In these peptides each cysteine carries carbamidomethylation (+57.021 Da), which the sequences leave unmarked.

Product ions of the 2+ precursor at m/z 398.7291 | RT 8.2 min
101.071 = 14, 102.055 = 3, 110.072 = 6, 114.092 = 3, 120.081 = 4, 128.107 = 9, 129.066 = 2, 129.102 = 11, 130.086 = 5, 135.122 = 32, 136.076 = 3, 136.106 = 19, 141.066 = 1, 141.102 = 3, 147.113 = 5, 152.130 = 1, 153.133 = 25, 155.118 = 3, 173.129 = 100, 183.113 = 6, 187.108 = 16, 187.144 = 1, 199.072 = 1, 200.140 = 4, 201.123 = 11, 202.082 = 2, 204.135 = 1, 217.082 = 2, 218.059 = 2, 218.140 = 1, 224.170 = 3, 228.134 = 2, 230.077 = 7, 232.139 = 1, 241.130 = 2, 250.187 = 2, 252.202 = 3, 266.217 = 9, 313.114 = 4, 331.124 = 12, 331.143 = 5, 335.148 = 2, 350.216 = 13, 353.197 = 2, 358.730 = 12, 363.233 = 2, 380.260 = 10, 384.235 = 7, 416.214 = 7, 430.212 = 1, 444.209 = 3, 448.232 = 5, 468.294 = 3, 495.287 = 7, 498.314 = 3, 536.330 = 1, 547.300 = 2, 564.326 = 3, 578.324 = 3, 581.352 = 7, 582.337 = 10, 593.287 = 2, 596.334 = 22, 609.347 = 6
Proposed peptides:
- TVSENLK[Label:13C(6)]	strong
Modifications: a heavy SILAC label on K7; Calculated monoisotopic mass: 795.4434 Da; Error: +0.4 ppm; Cleavages seen: 4 of 6; Taxon: Mus musculus; Neutral mass: 795.444 Da
Fragment ions: 102.055 is Imm-E; 135.122 is y1-H2O; 136.106 is y1-NH3; 153.133 is y1; 173.129 is a2; 183.113 is b2-H2O; 187.108 is internal-VS; 199.072 is internal-SE-H2O; 200.140 is internal-NL-CO; 201.123 is b2; 217.082 is internal-SE; 228.134 is internal-NL; 266.217 is y2; 313.114 is internal-SEN-H2O; 331.124 is internal-SEN; 363.233 is y3-NH3; 380.260 is y3; 444.209 is internal-SENL; 578.324 is y5-H2O; 596.334 is y5

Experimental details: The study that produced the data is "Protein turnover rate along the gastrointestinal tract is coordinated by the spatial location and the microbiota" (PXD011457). Sample: Mus musculus. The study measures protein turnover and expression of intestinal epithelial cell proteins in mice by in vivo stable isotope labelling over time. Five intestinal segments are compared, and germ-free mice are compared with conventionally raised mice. Sample conditions: treatment: germ-free. Enzyme: trypsin. Fragmentation = HCD.